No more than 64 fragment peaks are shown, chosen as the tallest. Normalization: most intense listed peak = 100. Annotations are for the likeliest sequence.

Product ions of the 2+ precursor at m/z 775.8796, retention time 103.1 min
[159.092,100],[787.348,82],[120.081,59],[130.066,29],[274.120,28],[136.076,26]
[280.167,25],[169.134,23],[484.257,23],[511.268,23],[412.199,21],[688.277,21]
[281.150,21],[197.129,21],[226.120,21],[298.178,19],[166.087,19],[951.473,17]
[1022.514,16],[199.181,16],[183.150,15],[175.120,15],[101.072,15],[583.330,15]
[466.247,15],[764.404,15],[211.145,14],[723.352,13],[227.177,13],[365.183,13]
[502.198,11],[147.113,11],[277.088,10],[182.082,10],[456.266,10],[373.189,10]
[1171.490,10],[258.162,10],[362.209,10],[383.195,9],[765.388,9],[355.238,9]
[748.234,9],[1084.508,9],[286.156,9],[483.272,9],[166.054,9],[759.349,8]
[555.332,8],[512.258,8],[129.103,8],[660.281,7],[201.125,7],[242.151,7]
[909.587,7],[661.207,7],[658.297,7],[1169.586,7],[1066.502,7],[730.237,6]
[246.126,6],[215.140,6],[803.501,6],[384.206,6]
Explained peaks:
ion	m/z
immonium Q	101.072
immonium Y	136.076
immonium W	159.092
y1	182.082
b2	277.088
int. PIS-H2O	280.167
y2	281.150
int. PIS	298.178
int. SWV	373.189
int. PQW	412.199
int. PISW	484.257
b4	502.198
int. PQWV	511.268
int. PISWV	583.330
a5	660.281
b5	688.277
b6-CH4SO	723.352
a6	759.349
y6	764.404
b6	787.348
b9-H2O	1066.502
b9	1084.508
Putative peptide: M(+15.99)EPQWVPISWVY (prob. 99%)
Mods: oxidation on M1
Monoisotopic mass: 1549.7275 Da
Error: +11.0 ppm
Protein's organism: Homo sapiens
Precursor neutral mass: 1549.745 Da

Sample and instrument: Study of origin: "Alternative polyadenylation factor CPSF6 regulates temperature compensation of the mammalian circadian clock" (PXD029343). The sample material stems from Homo sapiens. Sample details: strain: U-2 OS; material: cells. Digestion of the proteins employed trypsin. Instrument = Q Exactive HF; fragmentation = HCD.